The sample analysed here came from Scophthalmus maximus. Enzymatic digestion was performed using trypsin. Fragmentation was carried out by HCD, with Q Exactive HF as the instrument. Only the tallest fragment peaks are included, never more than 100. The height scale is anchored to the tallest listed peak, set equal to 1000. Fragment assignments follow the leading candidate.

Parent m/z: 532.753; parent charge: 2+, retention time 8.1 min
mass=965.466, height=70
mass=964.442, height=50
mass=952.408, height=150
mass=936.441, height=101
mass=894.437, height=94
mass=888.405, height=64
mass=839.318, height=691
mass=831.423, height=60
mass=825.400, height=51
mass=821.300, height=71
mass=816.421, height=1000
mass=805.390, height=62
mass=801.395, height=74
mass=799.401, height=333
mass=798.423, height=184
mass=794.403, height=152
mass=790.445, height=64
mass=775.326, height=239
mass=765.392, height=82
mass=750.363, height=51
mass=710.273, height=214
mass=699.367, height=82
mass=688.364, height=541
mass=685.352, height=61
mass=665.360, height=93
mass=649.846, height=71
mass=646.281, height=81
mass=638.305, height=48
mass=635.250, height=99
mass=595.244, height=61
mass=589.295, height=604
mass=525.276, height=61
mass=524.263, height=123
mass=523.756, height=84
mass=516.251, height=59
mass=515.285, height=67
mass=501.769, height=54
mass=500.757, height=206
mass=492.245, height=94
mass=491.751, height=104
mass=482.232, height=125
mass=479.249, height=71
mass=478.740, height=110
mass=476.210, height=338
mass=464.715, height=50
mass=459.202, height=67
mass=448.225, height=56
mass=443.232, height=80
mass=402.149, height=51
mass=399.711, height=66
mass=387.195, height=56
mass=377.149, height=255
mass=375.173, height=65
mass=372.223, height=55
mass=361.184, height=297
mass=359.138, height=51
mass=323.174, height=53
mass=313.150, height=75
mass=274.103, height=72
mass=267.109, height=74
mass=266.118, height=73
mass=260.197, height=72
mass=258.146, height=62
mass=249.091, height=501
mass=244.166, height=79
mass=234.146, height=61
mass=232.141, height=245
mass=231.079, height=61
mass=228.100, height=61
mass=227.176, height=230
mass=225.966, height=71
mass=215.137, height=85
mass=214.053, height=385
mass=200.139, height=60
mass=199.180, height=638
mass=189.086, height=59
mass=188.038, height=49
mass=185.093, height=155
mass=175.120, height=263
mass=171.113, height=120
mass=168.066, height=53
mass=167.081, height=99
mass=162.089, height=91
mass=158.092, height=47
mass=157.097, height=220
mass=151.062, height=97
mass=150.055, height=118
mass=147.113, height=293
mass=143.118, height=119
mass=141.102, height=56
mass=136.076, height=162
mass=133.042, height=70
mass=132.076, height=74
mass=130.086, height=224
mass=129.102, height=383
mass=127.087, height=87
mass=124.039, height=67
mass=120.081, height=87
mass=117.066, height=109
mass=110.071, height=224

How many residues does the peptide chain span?
Its length is 9 residues.

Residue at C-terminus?
R, that is, arginine.

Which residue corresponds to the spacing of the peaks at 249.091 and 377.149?
They sit 128.058 apart, and that matches glutamine (Q) (residue mass 128.059).

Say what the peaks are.
y(1)	175.120
y(2)	232.141
y(3)	361.184
y(6)	688.364
y(7)	816.421
y(8)^2	482.232
b(2)	249.091
b(3)	377.149
b(5)	589.295
y(1)-NH3	158.092
y(7)-NH3	799.401
y(7)-H2O^2	399.711
b(2)-CH4SO	185.093
b(2)-H2O	231.079
b(3)-CH4SO	313.150
b(3)-H2O	359.138
precursor-CH4SO^2	500.757
precursor-H2O^2	523.756
internal M[Oxidation]QV	375.173

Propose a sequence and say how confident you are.
TM[Oxidation]QVLDEGR (prob. 0.90)